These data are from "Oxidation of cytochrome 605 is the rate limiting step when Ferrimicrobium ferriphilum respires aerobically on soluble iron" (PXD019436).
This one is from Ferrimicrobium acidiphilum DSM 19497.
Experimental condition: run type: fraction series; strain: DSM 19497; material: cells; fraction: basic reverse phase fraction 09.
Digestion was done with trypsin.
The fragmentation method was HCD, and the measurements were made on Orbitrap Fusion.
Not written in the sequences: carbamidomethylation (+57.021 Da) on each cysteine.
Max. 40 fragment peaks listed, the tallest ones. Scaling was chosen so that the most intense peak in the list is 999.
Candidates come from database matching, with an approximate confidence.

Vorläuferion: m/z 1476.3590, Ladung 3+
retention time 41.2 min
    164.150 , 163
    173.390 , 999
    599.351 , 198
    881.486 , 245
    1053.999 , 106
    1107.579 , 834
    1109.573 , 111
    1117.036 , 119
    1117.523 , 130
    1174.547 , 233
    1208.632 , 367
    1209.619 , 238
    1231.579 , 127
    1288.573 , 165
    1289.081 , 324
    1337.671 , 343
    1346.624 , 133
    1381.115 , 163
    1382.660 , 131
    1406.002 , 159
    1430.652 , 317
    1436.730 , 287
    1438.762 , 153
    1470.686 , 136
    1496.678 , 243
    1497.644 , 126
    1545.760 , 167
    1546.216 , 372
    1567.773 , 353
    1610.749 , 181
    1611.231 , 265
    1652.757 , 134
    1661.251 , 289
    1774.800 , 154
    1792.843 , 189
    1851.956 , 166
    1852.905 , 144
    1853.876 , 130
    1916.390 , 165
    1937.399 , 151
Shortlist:
#1 VDVGWSEAPEAHHWELFLQDNDGGAVMVETPEGPQPVEVR (tentative, 60%)
#2 something unlisted (tentative, 40%)
Explained peaks: 599.351 (y5), 881.486 (y8), 1107.579 (y10), 1208.632 (y11), 1288.573 (b22^2+), 1289.081 (b22^2+ isotope), 1337.671 (y12), 1381.115 (b25^2+), 1430.652 (b26^2+), 1436.730 (y13), 1470.686 (prec-17^3+), 1567.773 (y14), 1851.956 (y18)